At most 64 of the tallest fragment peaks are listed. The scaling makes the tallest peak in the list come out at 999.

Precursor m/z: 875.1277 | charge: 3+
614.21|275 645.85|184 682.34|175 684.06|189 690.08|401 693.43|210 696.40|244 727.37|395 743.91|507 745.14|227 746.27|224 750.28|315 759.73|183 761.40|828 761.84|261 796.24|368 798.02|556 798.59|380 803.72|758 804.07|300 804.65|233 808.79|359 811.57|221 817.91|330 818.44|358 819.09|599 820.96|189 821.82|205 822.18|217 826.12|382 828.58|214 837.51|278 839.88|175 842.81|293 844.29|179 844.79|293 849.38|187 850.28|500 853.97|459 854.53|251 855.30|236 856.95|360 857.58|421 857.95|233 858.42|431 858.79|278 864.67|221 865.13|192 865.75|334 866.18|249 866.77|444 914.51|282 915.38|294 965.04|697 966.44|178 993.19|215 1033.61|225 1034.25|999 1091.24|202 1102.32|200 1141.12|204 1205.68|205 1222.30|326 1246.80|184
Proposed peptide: TITEIHTEAEKNLGLRPGATANMR [fairly high, 90%]
Modified residues: none; Elemental formula: C110H187N35O37S; Calculated monoisotopic mass: 2622.3548 Da; Precursor error: +2.5 ppm; Explained intensity: 15%; Cleavages seen: 7 of 23; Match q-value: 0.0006; Residues whose order the peaks leave open: T1-E4, A9-E10, K11-L15, R16-R24
Annotated peaks:
750.28  y14²⁺
850.28  y16²⁺
914.51  y17²⁺
965.04  y18²⁺
1033.61  y19²⁺
727.37  y20³⁺
796.24  b7
826.12  b15²⁺

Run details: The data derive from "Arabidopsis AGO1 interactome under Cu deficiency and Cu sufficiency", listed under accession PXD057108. Origin (species): Arabidopsis thaliana. Conditions of this sample: strain: Col-0; material: seedlings; time: 12 days growth; extract: Strep-Tactin affinity purification of TST-AGO1 complexes. The peptides result from digestion with trypsin. The instrument in this experiment was Orbitrap Fusion; ions were fragmented by CID. The fragment scans are low resolution (about ±0.5 m/z).